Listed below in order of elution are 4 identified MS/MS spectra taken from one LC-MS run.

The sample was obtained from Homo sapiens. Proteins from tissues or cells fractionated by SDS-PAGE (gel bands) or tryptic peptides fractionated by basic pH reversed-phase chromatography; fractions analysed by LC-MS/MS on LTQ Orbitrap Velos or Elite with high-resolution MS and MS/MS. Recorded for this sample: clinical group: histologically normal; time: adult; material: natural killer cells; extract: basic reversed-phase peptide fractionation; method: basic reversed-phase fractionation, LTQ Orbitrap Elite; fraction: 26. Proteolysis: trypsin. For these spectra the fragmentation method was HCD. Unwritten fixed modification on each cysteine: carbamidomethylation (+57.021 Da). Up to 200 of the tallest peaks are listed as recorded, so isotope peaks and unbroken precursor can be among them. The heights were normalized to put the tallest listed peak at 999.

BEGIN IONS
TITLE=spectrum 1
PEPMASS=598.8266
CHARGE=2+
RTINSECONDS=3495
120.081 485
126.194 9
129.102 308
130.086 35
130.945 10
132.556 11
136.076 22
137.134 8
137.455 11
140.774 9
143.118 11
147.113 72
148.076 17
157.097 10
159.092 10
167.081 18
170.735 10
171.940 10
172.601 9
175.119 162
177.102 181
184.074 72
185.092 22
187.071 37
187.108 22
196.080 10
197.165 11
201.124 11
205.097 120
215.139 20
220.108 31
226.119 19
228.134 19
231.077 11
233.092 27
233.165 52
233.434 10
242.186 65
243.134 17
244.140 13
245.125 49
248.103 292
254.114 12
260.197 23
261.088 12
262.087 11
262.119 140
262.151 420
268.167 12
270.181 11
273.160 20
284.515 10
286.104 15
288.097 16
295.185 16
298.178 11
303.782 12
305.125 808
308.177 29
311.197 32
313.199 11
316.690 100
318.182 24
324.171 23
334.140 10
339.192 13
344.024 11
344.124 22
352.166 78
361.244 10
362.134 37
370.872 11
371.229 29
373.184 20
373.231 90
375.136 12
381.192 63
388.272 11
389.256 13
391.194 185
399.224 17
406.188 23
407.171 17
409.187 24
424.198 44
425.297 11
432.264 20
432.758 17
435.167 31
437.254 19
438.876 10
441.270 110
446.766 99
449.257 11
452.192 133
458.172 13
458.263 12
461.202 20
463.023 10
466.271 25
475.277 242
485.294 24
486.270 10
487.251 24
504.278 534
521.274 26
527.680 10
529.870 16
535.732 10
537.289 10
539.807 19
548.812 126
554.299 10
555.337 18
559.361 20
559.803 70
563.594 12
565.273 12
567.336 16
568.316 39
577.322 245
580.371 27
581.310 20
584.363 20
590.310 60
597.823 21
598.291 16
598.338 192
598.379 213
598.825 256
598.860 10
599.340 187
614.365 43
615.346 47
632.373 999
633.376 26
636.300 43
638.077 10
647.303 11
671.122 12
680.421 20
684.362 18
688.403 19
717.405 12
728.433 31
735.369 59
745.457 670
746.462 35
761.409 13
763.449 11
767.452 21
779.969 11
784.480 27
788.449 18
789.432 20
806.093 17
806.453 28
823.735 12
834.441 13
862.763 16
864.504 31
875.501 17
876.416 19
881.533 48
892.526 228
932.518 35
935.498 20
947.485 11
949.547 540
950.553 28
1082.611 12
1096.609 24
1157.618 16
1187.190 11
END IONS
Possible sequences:
- [Carbamyl]-GFGFIKLESR [0.99]
Peak labels:
mz,ion
120.081,immonium F
175.119,y1
177.102,internal FG-CO
205.097,internal FG
215.139,internal LE-CO
220.108,a2
242.186,internal IK
243.134,internal LE
244.140,y2-H2O
245.125,y2-NH3
248.103,b2
262.151,y2
305.125,b3
308.177,y5-NH3++
316.690,y5++
318.182,internal GFI
352.166,internal FGF
371.229,internal KLE
373.184,y3-H2O
373.231,y6++
389.256,internal FIK
391.194,y3
424.198,a4
446.766,y7++
452.192,b4
458.263,internal KLES
466.271,y8-H2O++
475.277,y8++
486.270,y4-H2O
487.251,y4-NH3
504.278,y4
539.807,y9-H2O++
548.812,y9++
565.273,b5
590.310,p-NH3++
598.825,p++
614.365,y5-H2O
615.346,y5-NH3
632.373,y5
633.376,y5 M+1
728.433,y6-NH3
745.457,y6
746.462,y6 M+1
788.449,b7-H2O
789.432,b7-NH3
806.453,b7
875.501,y7-NH3
892.526,y7
932.518,y8-NH3
935.498,b8
949.547,y8
950.553,y8 M+1
1096.609,y9

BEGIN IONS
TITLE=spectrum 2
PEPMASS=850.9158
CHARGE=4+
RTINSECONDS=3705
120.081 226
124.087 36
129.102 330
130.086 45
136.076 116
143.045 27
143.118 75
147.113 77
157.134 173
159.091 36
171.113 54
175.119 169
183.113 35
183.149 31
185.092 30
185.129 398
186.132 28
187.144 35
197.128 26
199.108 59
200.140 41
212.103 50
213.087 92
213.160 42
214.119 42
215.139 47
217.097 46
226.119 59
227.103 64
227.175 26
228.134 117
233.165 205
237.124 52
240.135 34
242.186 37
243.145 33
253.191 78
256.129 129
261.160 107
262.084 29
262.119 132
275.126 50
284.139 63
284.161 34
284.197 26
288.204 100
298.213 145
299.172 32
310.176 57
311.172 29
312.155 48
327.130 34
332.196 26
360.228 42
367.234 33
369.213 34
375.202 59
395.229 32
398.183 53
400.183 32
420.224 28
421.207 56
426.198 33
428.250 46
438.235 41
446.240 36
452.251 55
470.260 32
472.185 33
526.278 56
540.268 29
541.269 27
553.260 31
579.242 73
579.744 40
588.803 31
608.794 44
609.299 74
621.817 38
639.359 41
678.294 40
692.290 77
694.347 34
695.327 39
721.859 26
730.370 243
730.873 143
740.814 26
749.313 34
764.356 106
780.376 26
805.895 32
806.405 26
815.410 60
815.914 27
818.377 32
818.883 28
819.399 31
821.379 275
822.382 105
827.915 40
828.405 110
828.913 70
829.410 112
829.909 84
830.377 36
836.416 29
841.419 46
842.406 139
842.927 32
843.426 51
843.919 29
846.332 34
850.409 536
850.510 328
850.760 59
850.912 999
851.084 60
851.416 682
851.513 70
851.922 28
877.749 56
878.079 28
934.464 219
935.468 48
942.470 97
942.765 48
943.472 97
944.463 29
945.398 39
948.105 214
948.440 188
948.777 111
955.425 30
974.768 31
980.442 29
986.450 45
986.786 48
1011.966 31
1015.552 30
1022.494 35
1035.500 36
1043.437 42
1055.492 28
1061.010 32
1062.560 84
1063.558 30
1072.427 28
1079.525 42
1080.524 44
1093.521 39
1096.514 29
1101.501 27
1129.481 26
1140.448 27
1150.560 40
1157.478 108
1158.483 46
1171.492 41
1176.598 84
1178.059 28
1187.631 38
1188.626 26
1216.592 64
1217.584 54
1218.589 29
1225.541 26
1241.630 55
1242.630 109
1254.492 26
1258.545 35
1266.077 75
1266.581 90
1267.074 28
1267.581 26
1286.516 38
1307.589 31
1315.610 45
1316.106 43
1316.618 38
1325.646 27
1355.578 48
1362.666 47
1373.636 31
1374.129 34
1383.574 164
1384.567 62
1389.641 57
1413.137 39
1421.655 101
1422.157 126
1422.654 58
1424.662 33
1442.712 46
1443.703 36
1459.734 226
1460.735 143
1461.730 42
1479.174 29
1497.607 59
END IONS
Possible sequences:
- LALFNPDVCWDRNNPEPWNKLGPNDQYK [0.99]
Peak labels:
mz,ion
120.081,immonium F
129.102,y1-H2O
130.086,y1-NH3
136.076,immonium Y
143.118,internal LG-CO
147.113,y1
157.134,a2
159.091,immonium W
171.113,internal LG
185.092,internal PD-CO
185.129,b2
186.132,b2 M+1
199.108,internal PE-CO
212.103,internal NP
213.087,internal PD
227.103,internal PE
233.165,internal LF-CO
242.186,internal KL
243.145,internal NK
261.160,internal LF
262.119,internal FN
284.139,internal PW
298.213,b3
310.176,y2
312.155,internal PDV
327.130,internal NPD
332.196,internal ALF
375.202,internal LFN
398.183,internal PWN
420.224,y3-H2O
421.207,y3-NH3
426.198,internal NPDV
438.235,y3
446.240,internal ALFN
472.185,internal PDVC
526.278,internal PWNK
553.260,y4
588.803,y10++
639.359,internal PWNKL
721.859,y12-NH3++
730.370,y12++
730.873,y12++ M+1
764.356,y6
821.379,y7
822.382,y7 M+1
850.912,p++++
934.464,y8
935.468,y8 M+1
948.105,y23+++
948.440,y23+++ M+1
948.777,y23+++ M+2
1062.560,y9
1063.558,y9 M+1
1096.514,y27+++
1176.598,y10
1216.592,b10
1266.077,y20++
1266.581,y20++ M+1
1267.074,y20++ M+2
1267.581,y20++ M+3
1315.610,y21++
1316.106,y21++ M+1
1316.618,y21++ M+2
1413.137,y23-NH3++
1421.655,y23++
1422.157,y23++ M+1
1422.654,y23++ M+2
1442.712,y12-NH3
1443.703,y12-NH3 M+1
1459.734,y12
1460.735,y12 M+1
1461.730,y12 M+2

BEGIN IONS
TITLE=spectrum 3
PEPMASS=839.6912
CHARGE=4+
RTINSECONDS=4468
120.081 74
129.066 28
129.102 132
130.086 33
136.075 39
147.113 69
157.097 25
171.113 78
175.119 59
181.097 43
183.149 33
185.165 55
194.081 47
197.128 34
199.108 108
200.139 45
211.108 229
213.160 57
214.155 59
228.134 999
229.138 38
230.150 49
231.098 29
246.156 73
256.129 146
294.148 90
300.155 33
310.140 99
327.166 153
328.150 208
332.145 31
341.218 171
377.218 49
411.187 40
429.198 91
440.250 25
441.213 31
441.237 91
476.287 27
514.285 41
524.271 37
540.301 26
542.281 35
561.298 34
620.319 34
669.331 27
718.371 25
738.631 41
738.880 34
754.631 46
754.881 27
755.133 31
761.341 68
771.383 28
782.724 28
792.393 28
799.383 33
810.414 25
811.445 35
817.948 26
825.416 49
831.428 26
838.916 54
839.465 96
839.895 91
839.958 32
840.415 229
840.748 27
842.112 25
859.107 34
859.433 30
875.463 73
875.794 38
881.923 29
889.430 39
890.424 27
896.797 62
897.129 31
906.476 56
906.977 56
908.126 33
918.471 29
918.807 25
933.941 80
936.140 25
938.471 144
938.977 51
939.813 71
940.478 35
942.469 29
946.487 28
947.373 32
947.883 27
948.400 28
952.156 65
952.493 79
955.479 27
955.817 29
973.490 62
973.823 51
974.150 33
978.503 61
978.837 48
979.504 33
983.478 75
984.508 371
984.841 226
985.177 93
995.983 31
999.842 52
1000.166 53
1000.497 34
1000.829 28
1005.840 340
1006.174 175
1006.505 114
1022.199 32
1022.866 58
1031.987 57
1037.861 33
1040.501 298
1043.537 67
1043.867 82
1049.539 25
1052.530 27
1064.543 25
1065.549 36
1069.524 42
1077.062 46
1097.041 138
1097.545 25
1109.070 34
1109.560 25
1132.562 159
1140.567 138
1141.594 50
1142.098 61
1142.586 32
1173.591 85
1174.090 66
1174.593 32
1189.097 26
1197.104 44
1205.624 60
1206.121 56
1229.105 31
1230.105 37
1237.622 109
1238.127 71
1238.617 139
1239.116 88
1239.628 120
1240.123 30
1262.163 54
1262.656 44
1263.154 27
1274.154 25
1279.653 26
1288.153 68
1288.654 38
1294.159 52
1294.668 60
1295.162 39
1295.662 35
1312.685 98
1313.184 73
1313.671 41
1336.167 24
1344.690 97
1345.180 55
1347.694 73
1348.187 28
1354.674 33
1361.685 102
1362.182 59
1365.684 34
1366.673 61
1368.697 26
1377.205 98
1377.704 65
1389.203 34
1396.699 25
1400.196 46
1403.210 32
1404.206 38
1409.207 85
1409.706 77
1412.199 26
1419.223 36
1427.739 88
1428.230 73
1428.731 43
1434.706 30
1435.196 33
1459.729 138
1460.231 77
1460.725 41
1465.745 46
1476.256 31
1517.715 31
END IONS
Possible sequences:
- VQLPTETLQELLDLHRDSEREAIEVFM[Oxidation]K [0.90]
Peak labels:
mz,ion
120.081,immonium F
129.102,y1-H2O
130.086,y1-NH3
147.113,y1
200.139,a2
211.108,b2-NH3
228.134,b2
229.138,b2 M+1
230.150,y2-CH4SO
294.148,y2
310.140,internal PTE-H2O
328.150,internal PTE
332.145,internal TET
341.218,b3
377.218,y3-CH4SO
429.198,internal PTET
440.250,internal QLPT
441.213,y3
441.237,internal LPTE
476.287,y4-CH4SO
542.281,internal PTETL
669.331,y5
754.631,y25++++
754.881,y25++++ M+1
755.133,y25++++ M+2
782.724,y19+++
825.416,y20+++
881.923,y14++
896.797,y22+++
897.129,y22+++ M+1
906.476,y15-CH4SO++
906.977,y15-CH4SO++ M+1
938.471,y15++
938.977,y15++ M+1
939.813,y23+++
973.490,y24+++
973.823,y24+++ M+1
974.150,y24+++ M+2
995.983,y16++
1005.840,y25+++
1006.174,y25+++ M+1
1006.505,y25+++ M+2
1043.537,y26+++
1043.867,y26+++ M+1
1052.530,y17++
1109.070,y18++
1141.594,y19-CH4SO++
1142.098,y19-CH4SO++ M+1
1173.591,y19++
1174.090,y19++ M+1
1174.593,y19++ M+2
1205.624,y20-CH4SO++
1206.121,y20-CH4SO++ M+1
1229.105,y20-NH3++
1237.622,y20++
1238.127,y20++ M+1
1262.163,y21-CH4SO++
1262.656,y21-CH4SO++ M+1
1263.154,y21-CH4SO++ M+2
1294.159,y21++
1294.668,y21++ M+1
1295.162,y21++ M+2
1295.662,y21++ M+3
1312.685,y22-CH4SO++
1313.184,y22-CH4SO++ M+1
1336.167,y22-NH3++
1344.690,y22++
1354.674,y11
1377.205,y23-CH4SO++
1377.704,y23-CH4SO++ M+1
1409.207,y23++
1409.706,y23++ M+1
1427.739,y24-CH4SO++
1428.230,y24-CH4SO++ M+1
1428.731,y24-CH4SO++ M+2
1459.729,y24++
1460.231,y24++ M+1
1460.725,y24++ M+2

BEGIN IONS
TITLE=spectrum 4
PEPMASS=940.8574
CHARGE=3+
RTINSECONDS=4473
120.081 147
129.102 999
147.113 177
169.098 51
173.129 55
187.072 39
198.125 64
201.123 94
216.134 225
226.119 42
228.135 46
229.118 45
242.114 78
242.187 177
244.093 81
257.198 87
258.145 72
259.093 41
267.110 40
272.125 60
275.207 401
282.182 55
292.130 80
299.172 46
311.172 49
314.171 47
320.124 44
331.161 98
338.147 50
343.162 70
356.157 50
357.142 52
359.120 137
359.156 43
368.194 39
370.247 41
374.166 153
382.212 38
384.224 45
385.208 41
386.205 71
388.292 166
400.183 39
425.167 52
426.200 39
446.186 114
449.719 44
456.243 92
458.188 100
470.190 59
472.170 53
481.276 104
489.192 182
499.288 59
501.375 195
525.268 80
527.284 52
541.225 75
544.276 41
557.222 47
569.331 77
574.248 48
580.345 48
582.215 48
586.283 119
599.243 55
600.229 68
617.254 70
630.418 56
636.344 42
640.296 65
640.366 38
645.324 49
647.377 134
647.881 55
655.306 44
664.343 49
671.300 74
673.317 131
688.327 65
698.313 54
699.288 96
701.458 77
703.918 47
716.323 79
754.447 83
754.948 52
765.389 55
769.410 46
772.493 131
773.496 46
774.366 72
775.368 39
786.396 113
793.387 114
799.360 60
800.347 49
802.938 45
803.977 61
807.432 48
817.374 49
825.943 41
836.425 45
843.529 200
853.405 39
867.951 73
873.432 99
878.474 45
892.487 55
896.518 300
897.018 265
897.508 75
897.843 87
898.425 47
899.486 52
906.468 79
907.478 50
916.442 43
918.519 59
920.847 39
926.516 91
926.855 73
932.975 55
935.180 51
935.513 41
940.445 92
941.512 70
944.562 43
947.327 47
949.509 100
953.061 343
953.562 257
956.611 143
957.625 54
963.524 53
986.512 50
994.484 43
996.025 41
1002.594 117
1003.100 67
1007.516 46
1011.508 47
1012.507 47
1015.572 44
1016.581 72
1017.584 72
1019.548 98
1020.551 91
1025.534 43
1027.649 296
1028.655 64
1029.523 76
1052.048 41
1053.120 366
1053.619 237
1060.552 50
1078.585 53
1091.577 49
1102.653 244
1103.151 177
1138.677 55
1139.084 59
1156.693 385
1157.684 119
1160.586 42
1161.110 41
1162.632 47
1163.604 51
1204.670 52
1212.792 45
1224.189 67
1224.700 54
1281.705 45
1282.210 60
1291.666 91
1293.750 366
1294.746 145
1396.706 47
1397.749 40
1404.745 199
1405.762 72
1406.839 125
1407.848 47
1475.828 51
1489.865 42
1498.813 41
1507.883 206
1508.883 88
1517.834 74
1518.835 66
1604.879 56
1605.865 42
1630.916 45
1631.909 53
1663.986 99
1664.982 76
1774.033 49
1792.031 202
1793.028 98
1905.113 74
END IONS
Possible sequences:
- [Carbamyl]-SKDDQVTVIGAGVTLHEALAAAELLKK [0.90]
- SK[Carbamyl]DDQVTVIGAGVTLHEALAAAELLKK [0.10]
Positional isomers that this scan does not fully resolve.
Peak labels, taking the likeliest candidate:
mz,ion
129.102,y1-H2O
147.113,y1
173.129,internal VT-CO
201.123,internal VT
228.135,internal QV
242.114,b2-NH3
242.187,internal LK
244.093,internal DQ
257.198,y2-H2O
258.145,internal GVT
267.110,internal HE
272.125,internal AAE
275.207,y2
299.172,internal IGAG
314.171,internal EAL
338.147,internal HEA
343.162,internal DQV
356.157,b3-H2O
357.142,b3-NH3
359.120,internal DDQ
359.156,internal KDD
374.166,b3
385.208,internal EALA
388.292,y3
400.183,b7-H2O++
449.719,b8-H2O++
458.188,internal DDQV
472.170,b4-NH3
489.192,b4
501.375,y4
599.243,b5-H2O
600.229,b5-NH3
617.254,b5
630.418,y5
647.377,y12++
647.881,y12++ M+1
688.327,a6
698.313,b6-H2O
699.288,b6-NH3
701.458,y6
703.918,y13++
716.323,b6
754.447,y14++
754.948,y14++ M+1
772.493,y7
773.496,y7 M+1
799.360,b7-H2O
800.347,b7-NH3
803.977,y15++
817.374,b7
843.529,y8
896.518,y18++
897.018,y18++ M+1
897.508,y26+++
897.843,y26+++ M+1
898.425,b8-H2O
916.442,b8
932.975,b18++
935.180,p-NH3+++
935.513,p-NH3+++ M+1
953.061,y19++
953.562,y19++ M+1
956.611,y9
1002.594,y20++
1003.100,y20++ M+1
1011.508,b9-H2O
1012.507,b9-H2O M+1
1027.649,y10
1028.655,y10 M+1
1029.523,b9
1053.120,y21++
1053.619,y21++ M+1
1060.552,b21++
1102.653,y22++
1103.151,y22++ M+1
1138.677,y11-H2O
1156.693,y11
1160.586,b23++
1224.189,y24++
1224.700,y24++ M+1
1281.705,y25++
1282.210,y25++ M+1
1293.750,y12
1294.746,y12 M+1
1396.706,b14-H2O
1406.839,y13
1407.848,y13 M+1
1489.865,y14-H2O
1507.883,y14
1508.883,y14 M+1
1663.986,y16
1664.982,y16 M+1
1774.033,y18-H2O
1792.031,y18
1793.028,y18 M+1
1905.113,y19